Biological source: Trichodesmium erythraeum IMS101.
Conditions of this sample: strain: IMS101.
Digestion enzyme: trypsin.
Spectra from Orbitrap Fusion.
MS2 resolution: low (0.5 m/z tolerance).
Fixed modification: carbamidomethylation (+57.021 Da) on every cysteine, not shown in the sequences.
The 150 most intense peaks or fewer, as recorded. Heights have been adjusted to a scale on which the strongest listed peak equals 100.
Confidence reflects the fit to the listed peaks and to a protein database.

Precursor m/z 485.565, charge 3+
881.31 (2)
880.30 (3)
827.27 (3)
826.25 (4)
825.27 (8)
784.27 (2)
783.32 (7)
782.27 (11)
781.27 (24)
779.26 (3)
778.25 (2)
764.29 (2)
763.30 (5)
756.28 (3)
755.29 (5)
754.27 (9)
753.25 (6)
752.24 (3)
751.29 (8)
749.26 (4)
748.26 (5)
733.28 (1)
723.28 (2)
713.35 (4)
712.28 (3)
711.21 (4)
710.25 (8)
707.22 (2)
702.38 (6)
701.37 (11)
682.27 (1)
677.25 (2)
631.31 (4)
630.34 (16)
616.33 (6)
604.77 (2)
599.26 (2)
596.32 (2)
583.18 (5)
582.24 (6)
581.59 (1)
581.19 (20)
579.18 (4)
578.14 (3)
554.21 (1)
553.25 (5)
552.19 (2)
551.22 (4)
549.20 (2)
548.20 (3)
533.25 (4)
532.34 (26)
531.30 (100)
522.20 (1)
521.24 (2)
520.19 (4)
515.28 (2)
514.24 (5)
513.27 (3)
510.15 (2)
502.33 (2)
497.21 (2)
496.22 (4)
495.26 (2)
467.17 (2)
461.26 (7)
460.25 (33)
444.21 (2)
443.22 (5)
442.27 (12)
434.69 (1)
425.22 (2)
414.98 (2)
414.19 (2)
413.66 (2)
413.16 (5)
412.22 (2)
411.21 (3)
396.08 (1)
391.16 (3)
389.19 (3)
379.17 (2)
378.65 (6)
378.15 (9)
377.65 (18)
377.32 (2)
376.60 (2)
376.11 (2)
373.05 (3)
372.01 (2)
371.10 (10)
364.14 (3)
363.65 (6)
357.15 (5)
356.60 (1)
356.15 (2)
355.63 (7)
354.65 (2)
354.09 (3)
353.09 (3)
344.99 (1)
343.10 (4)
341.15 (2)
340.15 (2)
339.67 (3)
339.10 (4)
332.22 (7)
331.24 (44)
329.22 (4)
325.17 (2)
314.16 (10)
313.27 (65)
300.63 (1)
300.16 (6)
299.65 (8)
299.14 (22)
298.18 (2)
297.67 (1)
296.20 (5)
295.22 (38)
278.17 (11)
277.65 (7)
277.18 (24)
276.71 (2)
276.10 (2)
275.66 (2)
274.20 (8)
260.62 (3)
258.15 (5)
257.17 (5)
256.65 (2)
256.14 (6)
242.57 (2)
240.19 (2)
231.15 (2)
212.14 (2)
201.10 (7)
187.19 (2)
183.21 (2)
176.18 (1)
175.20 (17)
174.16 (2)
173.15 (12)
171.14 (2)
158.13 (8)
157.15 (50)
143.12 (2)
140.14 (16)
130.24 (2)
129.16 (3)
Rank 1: TVIVPDDSNDDHK, probability 40%; something unlisted, probability 60%
Measured neutral mass: 1453.673 Da
Assigned peaks:
ion	m/z
b6^2	313.27
a2	173.15
b7^2	371.10
b2	201.10
y4	514.24
y4 13C	515.28